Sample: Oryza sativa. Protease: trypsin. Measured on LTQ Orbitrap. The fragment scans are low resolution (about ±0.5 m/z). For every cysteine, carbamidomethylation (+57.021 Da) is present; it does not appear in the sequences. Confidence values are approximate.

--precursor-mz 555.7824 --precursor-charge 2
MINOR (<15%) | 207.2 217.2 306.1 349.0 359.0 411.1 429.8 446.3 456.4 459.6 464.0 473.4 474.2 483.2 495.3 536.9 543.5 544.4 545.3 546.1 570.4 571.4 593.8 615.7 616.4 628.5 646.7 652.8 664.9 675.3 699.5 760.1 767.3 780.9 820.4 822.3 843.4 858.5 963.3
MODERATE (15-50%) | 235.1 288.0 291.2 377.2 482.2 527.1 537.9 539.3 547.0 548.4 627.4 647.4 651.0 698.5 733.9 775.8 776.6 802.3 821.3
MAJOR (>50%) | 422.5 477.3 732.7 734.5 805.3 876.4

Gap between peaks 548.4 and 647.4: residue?
The match is valine (V): gap 99.0, residue mass 99.1.

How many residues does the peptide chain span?
Residues: 11.

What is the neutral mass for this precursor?
1109.550 Da, which is the difference m/z − 1.00728 multiplied by 2.

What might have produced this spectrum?
FSAASVAWSGK
Reliability: high

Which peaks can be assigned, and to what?
291.2 [y3+]; 477.3 [y4+]; 548.4 [y5+]; 647.4 [y6+]; 734.5 [y7+]; 805.3 [y8+]; 876.4 [y9+]; 963.3 [y10+]; 482.2 [y10++]; 235.1 [b2+]; 306.1 [b3+]; 377.2 [b4+]; 464.0 [b5+]; 820.4 [b8+]; 858.5 [y9-H2O+]; 429.8 [y9-H2O++]; 217.2 [b2-H2O+]; 288.0 [b3-H2O+]; 446.3 [b5-H2O+]; 545.3 [b6-H2O+]; 616.4 [b7-H2O+]; 802.3 [b8-H2O+]; 207.2 [a2+]; 547.0 [precursor-H2O++]

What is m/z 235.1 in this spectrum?
The peak at m/z 235.1 is b2+: the first 2 residues (FS), charge 1+.